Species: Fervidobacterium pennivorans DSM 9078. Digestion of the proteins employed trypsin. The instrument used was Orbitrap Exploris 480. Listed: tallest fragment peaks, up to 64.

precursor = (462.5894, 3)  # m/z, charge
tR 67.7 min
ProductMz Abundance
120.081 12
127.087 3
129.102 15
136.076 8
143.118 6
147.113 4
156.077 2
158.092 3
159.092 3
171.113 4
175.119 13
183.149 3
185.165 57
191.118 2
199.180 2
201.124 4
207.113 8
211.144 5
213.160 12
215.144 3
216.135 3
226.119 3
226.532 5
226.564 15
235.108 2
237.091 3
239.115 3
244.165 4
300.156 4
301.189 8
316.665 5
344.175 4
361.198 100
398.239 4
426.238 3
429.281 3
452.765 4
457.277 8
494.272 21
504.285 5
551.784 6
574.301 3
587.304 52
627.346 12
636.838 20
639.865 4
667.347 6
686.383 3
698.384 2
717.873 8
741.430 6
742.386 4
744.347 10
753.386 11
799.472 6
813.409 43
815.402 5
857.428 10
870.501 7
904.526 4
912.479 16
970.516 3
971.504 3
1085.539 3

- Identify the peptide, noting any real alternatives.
  LVADIIERDWR (0.99)

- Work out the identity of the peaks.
  361.198 y_2
185.165 a_2
587.304 y_9++
494.272 y_7++
636.838 y_10++
175.119 y_1
213.160 b_2
744.347 y_5-NH3
857.428 y_6-NH3
551.784 y_8++
143.118 internal VA-CO
316.665 y_4++
504.285 b_9-H2O++
300.156 internal ADI
344.175 y_2-NH3
171.113 internal VA
1085.539 y_8-NH3
970.516 y_7-NH3
159.092 imm. W
158.092 y_1-NH3

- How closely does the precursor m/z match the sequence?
  Calculated m/z 462.5894 implies an error of +0.1 ppm.

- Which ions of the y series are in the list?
  y1, y2, y4, y7, y8, y9 and y10.